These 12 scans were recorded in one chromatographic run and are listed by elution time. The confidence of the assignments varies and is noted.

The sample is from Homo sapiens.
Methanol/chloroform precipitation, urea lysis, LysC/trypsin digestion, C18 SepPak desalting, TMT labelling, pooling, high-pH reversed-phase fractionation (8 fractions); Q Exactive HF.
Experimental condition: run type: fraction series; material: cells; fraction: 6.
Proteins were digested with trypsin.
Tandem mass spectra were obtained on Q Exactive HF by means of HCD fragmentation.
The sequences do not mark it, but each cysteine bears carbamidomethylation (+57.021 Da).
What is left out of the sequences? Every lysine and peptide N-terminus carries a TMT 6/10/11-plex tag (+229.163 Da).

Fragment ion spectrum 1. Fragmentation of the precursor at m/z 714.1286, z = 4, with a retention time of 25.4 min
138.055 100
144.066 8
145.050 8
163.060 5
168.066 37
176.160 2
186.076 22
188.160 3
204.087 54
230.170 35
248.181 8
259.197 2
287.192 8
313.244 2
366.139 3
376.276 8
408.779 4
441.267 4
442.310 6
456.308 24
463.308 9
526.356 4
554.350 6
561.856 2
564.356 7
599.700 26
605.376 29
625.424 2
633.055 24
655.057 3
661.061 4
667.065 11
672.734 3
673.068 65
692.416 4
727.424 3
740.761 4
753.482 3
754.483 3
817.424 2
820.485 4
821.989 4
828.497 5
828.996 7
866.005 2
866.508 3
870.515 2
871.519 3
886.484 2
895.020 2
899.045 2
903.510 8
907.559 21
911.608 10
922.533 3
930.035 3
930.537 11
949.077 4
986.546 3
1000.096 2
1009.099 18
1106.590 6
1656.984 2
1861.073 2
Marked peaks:
ion	m/z
y1	376.28
y2	463.31
y3	564.36
y4	692.42
y6	903.51
b1	287.19
b3	441.27
b4	554.35
b5	911.61
b5^2	456.31
b7^2	561.86
y6-NH3	886.48
a1	259.20
a4	526.36
ox HexNAc fragment	138.06
ox HexNAc fragment	144.07
ox HexNAc-2H2O	168.07
ox HexNAc-H2O	186.08
ox HexNAc	204.09
ox HexHexNAc	366.14
Y0^3	605.38
Y1^3	673.07
Y2^3	740.76
Y0^2	907.56
Y1^2	1009.10
internal-PGIK	625.42
whole tag	230.17
Best candidate: GPGIKPNQTSK, glycosylated (about 1038 Da of glycan, composition uncertain), taking the precursor as the M+1 isotope peak
Assignment confidence: probable

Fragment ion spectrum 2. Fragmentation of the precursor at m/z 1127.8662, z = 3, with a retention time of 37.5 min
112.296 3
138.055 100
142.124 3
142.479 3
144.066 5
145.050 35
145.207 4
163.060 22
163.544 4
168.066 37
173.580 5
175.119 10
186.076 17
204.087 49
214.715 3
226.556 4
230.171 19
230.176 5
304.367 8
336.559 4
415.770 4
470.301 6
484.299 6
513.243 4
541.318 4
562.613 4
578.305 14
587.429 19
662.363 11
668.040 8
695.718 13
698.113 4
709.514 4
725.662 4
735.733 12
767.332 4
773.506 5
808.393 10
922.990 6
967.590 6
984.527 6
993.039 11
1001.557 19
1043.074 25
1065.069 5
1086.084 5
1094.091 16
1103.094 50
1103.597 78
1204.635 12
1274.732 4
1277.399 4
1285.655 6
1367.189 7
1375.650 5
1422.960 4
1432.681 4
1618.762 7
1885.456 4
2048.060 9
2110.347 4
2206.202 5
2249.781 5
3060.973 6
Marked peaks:
ion	m/z
y1	175.12
y4	578.31
y6	808.39
b1	587.43
b2	773.51
b3^2	415.77
b4	967.59
b4^2	484.30
b5^2	541.32
ox HexNAc fragment	138.06
ox HexNAc fragment	144.07
ox HexNAc-2H2O	168.07
ox HexNAc-H2O	186.08
ox HexNAc	204.09
Y0^3	668.04
Y1^3	735.73
Y0^2	1001.56
Y1^2	1103.09
Y2^2	1204.64
Y3^2	1285.66
whole tag	230.17
Y1^2+i	1103.60
Best candidate: KWGHN(HexNAc2Hex6)ITEFQQR with an M+1 precursor
Assignment confidence: probable

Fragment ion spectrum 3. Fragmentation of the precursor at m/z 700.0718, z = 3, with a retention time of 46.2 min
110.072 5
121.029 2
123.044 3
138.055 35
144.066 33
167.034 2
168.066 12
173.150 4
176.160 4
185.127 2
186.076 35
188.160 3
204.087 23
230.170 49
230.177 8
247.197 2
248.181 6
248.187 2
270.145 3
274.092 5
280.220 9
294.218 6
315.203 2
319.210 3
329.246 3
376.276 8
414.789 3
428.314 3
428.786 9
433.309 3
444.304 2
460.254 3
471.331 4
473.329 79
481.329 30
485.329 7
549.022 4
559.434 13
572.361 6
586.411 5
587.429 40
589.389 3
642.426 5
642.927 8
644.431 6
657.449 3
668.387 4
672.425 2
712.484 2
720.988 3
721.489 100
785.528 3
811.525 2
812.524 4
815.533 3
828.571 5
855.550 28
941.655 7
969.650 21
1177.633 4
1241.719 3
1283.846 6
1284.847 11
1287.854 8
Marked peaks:
ion	m/z
y1	376.28
y2	473.33
y3	586.41
y4	657.45
y6	855.55
b1	587.43
b1^2	294.22
b3	785.53
b4^2	428.79
b5	969.65
b5^2	485.33
a1	559.43
a5	941.66
ox HexNAc fragment	138.06
ox HexNAc fragment	144.07
ox HexNAc-2H2O	168.07
ox HexNAc-H2O	186.08
ox HexNAc	204.09
ox NeuAc-H2O	274.09
Y0^3	481.33
Y1^3	549.02
Y0^2	721.49
internal-AI	185.13
internal-PTA	270.15
whole tag	230.17
Best candidate: KPT(O-HexNAc1Hex1NeuAc1)AIPK
Assignment confidence: probable

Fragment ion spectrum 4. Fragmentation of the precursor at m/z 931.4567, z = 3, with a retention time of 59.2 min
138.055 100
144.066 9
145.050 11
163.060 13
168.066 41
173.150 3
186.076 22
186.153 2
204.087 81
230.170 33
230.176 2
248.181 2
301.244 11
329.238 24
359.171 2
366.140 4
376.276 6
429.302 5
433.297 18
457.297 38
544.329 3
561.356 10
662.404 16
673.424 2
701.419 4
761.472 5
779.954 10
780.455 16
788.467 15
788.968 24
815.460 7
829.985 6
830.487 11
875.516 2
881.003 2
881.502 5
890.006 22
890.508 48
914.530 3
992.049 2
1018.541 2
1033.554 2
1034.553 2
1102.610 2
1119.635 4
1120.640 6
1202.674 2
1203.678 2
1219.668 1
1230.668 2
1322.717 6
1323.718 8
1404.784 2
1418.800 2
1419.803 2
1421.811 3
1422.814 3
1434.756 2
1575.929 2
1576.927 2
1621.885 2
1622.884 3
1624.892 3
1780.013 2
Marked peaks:
ion	m/z
y1	376.28
y2	433.30
y3	561.36
y4	662.40
y5	761.47
y6	875.52
y8	1119.64
b1	329.24
b2	457.30
b4	701.42
b5	815.46
b6	914.53
y3-NH3	544.33
y8-NH3	1102.61
y9-NH3	1230.67
a1	301.24
a2	429.30
a4	673.42
ox HexNAc fragment	138.06
ox HexNAc fragment	144.07
ox HexNAc-2H2O	168.07
ox HexNAc-H2O	186.08
ox HexNAc	204.09
ox HexHexNAc	366.14
Y0^2	788.47
Y1^2	890.01
Y0	1575.93
internal-PFN	359.17
whole tag	230.17
Y0^2+i	788.97
Y0+i	1576.93
Best candidate: VQPFN(HexNAc2Hex5)VTQGK
Assignment confidence: probable

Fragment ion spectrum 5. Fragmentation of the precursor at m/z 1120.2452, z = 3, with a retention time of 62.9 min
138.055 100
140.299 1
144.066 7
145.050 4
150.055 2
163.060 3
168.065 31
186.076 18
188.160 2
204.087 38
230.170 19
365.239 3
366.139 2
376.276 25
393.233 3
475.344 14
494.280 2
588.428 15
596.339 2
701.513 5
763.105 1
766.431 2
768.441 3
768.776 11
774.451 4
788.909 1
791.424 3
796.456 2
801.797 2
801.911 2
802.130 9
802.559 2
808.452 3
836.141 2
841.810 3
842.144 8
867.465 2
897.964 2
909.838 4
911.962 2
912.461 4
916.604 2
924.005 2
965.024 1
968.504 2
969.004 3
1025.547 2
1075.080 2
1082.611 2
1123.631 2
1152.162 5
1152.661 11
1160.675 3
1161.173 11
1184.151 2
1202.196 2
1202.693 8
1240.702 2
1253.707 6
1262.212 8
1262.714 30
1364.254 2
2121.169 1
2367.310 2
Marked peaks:
ion	m/z
y1	376.28
y2	475.34
y3	588.43
y4	701.51
y5	802.56
y6	916.60
b1	393.23
b2	494.28
b5	808.45
b5-NH3	791.42
b13-NH3^2	801.91
a1	365.24
ox HexNAc fragment	138.06
ox HexNAc fragment	144.07
ox HexNAc-2H2O	168.07
ox HexNAc-H2O	186.08
ox HexNAc	204.09
ox HexHexNAc	366.14
Y1^3	841.81
Y0^2	1160.68
Y1^2	1262.21
whole tag	230.17
Y1^3+i	842.14
Best candidate: YTGTRPSNLANNTILVK, glycosylated (about 1038 Da of glycan, composition uncertain)
Assignment confidence: probable

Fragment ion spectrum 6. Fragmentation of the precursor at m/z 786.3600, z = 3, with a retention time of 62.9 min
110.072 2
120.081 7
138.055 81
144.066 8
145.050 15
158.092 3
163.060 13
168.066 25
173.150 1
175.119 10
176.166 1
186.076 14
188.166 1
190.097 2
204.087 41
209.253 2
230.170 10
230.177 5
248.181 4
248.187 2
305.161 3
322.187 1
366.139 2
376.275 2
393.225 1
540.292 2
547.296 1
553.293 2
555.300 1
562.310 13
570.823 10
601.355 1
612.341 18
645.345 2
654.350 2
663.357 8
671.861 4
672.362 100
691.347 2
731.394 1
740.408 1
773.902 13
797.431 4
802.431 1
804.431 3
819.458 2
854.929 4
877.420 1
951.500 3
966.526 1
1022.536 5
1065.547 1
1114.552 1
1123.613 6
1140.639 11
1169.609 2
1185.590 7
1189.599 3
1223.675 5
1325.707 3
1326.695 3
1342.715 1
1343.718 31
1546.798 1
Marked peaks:
ion	m/z
y1	175.12
y2	322.19
y3	393.23
y4	540.29
y6	740.41
y7	797.43
b4	601.36
b6	819.46
b7	966.53
y1-NH3	158.09
y2-NH3	305.16
b5-NH3	731.39
b6-NH3	802.43
ox HexNAc fragment	138.06
ox HexNAc fragment	144.07
ox HexNAc-2H2O	168.07
ox HexNAc-H2O	186.08
ox HexNAc	204.09
ox HexHexNAc	366.14
Y0^2	570.82
Y1^2	672.36
Y2^2	773.90
Y3^2	854.93
Y0	1140.64
Y1	1343.72
Y2	1546.80
imm. F	120.08
whole tag	230.17
Best candidate: N(HexNAc2Hex5)GSLFAFR
Assignment confidence: probable

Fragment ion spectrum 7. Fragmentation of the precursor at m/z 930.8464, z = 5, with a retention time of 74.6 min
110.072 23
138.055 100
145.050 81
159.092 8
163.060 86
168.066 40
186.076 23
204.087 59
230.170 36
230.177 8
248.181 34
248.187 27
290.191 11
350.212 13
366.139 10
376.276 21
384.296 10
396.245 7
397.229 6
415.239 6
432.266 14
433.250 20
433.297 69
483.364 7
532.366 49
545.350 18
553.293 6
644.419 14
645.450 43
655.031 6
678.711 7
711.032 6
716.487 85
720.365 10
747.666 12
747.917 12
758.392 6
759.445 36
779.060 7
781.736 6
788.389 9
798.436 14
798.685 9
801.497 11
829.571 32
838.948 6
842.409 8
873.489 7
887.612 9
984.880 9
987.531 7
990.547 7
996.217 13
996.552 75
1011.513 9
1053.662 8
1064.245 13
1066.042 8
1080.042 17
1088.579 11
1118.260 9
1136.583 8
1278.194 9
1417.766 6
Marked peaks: no assignments
Best candidate: unassigned

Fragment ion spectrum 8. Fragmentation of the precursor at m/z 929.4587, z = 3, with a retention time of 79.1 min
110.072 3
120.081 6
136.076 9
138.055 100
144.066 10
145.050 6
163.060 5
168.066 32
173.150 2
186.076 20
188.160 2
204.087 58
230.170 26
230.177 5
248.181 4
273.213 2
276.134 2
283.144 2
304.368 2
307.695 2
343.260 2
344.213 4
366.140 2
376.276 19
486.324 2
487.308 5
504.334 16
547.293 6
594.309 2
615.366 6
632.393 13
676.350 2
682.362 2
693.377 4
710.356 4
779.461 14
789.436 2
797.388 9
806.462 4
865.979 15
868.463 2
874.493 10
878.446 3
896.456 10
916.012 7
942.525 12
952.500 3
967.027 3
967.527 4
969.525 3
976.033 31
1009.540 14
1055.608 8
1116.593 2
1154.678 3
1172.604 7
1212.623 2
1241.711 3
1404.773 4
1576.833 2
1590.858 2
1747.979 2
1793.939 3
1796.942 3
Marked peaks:
ion	m/z
y1	376.28
y2	504.33
y3	632.39
y4	779.46
y5	942.53
y6	1055.61
y7	1154.68
y8	1241.71
y9	1404.77
b1	344.21
b3	594.31
b4	693.38
b5	806.46
b6	969.53
b7	1116.59
y2-H2O	486.32
y2-NH3	487.31
y3-NH3	615.37
b4-NH3	676.35
b5-NH3	789.44
b6-NH3	952.50
ox HexNAc fragment	138.06
ox HexNAc fragment	144.07
ox HexNAc-2H2O	168.07
ox HexNAc-H2O	186.08
ox HexNAc	204.09
ox HexHexNAc	366.14
Y0^2	874.49
Y1^2	976.03
Y0	1747.98
internal-FQ	276.13
imm. F	120.08
imm. Y	136.08
whole tag	230.17
Best candidate: NYSVLYFQQK carrying about 1038 Da of N-glycan of unsettled composition
Assignment confidence: probable

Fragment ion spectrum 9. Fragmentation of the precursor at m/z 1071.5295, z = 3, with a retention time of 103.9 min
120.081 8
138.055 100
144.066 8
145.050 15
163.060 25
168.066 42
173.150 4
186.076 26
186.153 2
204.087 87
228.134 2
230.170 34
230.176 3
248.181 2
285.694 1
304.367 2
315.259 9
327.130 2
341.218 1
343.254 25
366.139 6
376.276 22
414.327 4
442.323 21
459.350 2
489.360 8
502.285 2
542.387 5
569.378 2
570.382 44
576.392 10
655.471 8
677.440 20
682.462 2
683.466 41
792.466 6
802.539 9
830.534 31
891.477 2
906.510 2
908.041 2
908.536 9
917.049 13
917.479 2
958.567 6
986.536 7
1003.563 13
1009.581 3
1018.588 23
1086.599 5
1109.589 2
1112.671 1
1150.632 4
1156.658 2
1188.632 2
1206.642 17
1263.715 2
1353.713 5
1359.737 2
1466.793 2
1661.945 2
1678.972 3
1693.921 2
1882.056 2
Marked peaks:
ion	m/z
y1	376.28
y2	489.36
y3	576.39
y4	677.44
y5	792.47
y6	906.51
y7	1003.56
y7^2	502.29
y8	1150.63
y9	1263.72
b1	343.25
b2	442.32
b3	570.38
b4	683.47
b5	830.53
b8	1156.66
y7-NH3	986.54
a1	315.26
a2	414.33
a3	542.39
a4	655.47
a5	802.54
ox HexNAc fragment	138.06
ox HexNAc fragment	144.07
ox HexNAc-2H2O	168.07
ox HexNAc-H2O	186.08
ox HexNAc	204.09
ox HexHexNAc	366.14
Y0^2	917.05
Y1^2	1018.59
internal-VQ	228.13
internal-PND	327.13
internal-VQL	341.22
imm. F	120.08
whole tag	230.17
Best candidate: LVQLFPN(HexNAc2Hex6)DTSLK with an M+1 precursor
Assignment confidence: probable

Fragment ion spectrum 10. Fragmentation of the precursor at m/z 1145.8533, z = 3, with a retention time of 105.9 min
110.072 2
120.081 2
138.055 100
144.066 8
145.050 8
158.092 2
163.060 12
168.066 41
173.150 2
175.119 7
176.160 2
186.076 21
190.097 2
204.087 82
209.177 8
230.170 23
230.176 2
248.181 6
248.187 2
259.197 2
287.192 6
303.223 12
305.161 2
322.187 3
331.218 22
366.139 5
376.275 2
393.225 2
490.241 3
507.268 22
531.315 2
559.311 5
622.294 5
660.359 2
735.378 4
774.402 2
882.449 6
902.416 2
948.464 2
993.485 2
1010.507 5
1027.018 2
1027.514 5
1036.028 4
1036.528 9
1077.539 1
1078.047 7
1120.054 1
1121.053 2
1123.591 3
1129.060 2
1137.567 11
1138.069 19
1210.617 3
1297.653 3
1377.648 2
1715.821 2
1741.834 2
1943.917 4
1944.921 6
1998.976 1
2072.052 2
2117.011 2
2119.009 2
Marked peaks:
ion	m/z
y1	175.12
y2	322.19
y3	393.23
y4	507.27
y5	622.29
y6	735.38
y7	882.45
y8	1010.51
y9	1123.59
y10	1210.62
y11	1297.65
b1	331.22
b3	559.31
b4	660.36
b5	774.40
b7	948.46
y1-NH3	158.09
y2-NH3	305.16
y4-NH3	490.24
y8-NH3	993.49
a1	303.22
a3	531.32
ox HexNAc fragment	138.06
ox HexNAc fragment	144.07
ox HexNAc-2H2O	168.07
ox HexNAc-H2O	186.08
ox HexNAc	204.09
ox HexHexNAc	366.14
Y0^2	1036.03
Y1^2	1137.57
imm. F	120.08
whole tag	230.17
Y0^2+i	1036.53
Y1^2+i	1138.07
Best candidate: TPMTNSSIQFLDNAFR carrying about 1362 Da of N-glycan of unsettled composition, taking the precursor as the M+2 isotope peak
Assignment confidence: probable

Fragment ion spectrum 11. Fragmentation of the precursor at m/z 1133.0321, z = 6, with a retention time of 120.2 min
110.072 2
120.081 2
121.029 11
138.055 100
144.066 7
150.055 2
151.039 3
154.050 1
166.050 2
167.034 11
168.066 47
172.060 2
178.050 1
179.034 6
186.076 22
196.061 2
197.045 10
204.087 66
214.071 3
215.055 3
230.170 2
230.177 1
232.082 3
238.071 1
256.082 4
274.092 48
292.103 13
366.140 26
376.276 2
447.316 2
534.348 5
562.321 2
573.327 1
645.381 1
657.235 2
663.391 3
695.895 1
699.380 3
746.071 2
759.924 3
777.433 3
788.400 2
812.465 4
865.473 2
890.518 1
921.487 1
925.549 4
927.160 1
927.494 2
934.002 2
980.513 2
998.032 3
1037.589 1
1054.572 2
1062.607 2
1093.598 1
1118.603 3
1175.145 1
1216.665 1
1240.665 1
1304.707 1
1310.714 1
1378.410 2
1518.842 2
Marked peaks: no assignments
Best candidate: no confident match

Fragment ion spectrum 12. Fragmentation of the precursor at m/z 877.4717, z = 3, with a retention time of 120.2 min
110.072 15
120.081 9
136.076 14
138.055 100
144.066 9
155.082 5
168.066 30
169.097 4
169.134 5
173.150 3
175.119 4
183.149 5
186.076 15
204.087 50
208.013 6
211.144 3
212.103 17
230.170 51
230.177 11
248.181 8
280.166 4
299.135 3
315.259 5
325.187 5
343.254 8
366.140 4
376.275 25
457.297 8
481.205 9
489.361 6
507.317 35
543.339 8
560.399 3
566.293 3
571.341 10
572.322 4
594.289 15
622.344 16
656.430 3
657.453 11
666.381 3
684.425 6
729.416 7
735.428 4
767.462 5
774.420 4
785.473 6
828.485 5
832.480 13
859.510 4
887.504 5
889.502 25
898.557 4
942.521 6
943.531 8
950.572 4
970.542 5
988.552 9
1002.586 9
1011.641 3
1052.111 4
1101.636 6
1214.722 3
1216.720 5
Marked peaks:
ion	m/z
y1	376.28
y2	507.32
y3	622.34
y4	735.43
y5	832.48
y6	889.50
y7	1002.59
y9	1216.72
b1	343.25
b2	457.30
b3	571.34
b4	684.43
b5	785.47
b6	898.56
b7	1011.64
b5-H2O	767.46
a1	315.26
a4	656.43
ox HexNAc fragment	138.06
ox HexNAc fragment	144.07
ox HexNAc-2H2O	168.07
ox HexNAc-H2O	186.08
ox HexNAc	204.09
ox HexHexNAc	366.14
Y0^2	950.57
Y1^2	1052.11
internal-GP	155.08
internal-PL-CO	183.15
internal-PL	211.14
whole tag	230.17
Best candidate: LNN(HexNAc2Hex2)ITIIGPLDMK
Assignment confidence: probable